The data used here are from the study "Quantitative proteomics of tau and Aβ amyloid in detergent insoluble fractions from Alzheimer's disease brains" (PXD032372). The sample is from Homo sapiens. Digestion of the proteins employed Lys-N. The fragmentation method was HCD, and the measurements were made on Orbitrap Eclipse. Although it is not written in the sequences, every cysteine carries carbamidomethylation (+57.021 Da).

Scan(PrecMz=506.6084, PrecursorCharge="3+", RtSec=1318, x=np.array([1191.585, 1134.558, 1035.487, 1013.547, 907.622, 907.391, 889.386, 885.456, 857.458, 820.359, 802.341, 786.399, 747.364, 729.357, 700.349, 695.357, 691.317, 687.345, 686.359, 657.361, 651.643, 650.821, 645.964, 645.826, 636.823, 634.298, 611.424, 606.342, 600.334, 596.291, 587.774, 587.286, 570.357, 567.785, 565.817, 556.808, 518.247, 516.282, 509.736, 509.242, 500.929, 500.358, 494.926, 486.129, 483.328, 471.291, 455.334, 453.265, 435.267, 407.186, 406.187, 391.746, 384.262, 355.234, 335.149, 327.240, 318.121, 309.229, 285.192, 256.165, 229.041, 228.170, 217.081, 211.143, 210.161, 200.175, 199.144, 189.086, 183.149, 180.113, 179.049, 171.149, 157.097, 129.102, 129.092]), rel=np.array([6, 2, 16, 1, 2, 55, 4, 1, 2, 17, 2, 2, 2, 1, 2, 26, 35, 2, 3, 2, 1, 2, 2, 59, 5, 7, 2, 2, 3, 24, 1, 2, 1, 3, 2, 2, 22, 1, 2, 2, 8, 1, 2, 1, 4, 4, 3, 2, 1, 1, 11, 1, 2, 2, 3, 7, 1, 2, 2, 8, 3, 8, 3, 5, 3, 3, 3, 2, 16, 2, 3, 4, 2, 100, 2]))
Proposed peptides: {"KVVGVKSEGEVARC": "very high"}
Modified residues: only the fixed ones
Precursor error: +0.1 ppm
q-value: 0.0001
Source protein: Rab GDP dissociation inhibitor alpha (GDI1, P31150)
Species: Homo sapiens
Observed mass: 1516.803 Da
Order not shown by the fragments: E10-V11
Identified fragments: 179.049 = y1 | 335.149 = y2 | 406.187 = y3 | 634.298 = y5 | 691.317 = y6 | 820.359 = y7 | 907.391 = y8 | 1035.487 = y9 | 518.247 = y9++ | 1134.558 = y10 | 567.785 = y10++ | 1191.585 = y11 | 596.291 = y11++ | 645.826 = y12++ | 695.357 = y13++ | 228.170 = b2 | 327.240 = b3 | 384.262 = b4 | 483.328 = b5 | 611.424 = b6 | 318.121 = y2-NH3 | 802.341 = y7-H2O | 889.386 = y8-H2O | 509.242 = y9-H2O++ | 509.736 = y9-NH3++ | 587.286 = y11-H2O++ | 587.774 = y11-NH3++ | 636.823 = y12-H2O++ | 686.359 = y13-H2O++ | 210.161 = b2-H2O | 211.143 = b2-NH3 | 309.229 = b3-H2O | 200.175 = a2 | 455.334 = a5 | 500.929 = parent-NH3+++ | 129.102 = internal VG-CO | 157.097 = internal VG | 171.149 = internal VV-CO | 189.086 = internal SE-CO | 199.144 = internal VV | 217.081 = internal SE | 256.165 = internal VVG | 285.192 = internal GVK | 355.234 = internal VVGV